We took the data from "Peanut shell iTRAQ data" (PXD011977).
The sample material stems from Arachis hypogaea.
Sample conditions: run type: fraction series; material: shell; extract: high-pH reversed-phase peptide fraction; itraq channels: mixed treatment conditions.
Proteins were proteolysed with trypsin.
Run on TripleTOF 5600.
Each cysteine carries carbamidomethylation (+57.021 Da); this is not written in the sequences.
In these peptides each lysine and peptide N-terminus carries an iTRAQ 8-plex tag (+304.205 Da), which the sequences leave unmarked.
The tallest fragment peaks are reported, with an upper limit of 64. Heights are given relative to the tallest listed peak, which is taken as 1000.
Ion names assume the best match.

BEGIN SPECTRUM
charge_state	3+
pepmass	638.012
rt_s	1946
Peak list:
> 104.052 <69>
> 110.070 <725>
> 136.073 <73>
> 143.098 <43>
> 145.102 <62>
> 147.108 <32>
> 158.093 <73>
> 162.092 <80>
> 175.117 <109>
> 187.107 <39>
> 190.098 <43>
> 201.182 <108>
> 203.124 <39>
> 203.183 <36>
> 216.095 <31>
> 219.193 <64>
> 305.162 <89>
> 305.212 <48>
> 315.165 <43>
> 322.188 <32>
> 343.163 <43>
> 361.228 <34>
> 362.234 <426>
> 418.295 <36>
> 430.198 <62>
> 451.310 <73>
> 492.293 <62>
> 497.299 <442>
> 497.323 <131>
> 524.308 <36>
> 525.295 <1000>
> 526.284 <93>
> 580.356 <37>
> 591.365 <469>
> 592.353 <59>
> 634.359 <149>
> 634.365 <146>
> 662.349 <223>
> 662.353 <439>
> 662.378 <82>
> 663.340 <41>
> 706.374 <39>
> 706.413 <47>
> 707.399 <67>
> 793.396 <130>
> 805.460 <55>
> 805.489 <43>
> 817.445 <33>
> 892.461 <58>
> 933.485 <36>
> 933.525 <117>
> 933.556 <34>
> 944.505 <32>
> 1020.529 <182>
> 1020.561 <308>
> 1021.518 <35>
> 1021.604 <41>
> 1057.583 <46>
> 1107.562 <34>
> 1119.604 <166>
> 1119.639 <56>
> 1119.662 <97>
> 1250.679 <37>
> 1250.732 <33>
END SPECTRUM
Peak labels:
ion	m/z
b_2	525.295
immonium H	110.070
y_5	591.365
a_2	497.299
b_3	662.353
b_1	362.234
y_10	1020.561
y_11	1119.604
a_3	634.359
b_4	793.396
y_9	933.525
y_1	175.117
y_2-NH3	305.162
immonium Y	136.073
y_1-NH3	158.093
immonium M	104.052
y_4	492.293
b_5	892.461
y_7	805.460
cleaved tag	305.212
internal VSGA	315.165
internal GAVD	343.163
internal VS	187.107
y_12	1250.679
b_8	1107.562
y_2	322.188
Putative IDs:
  GYHMVSGAVDVGLFR (99%)
Calculated mass: 1910.9980 Da
Share of listed intensity explained: 68%
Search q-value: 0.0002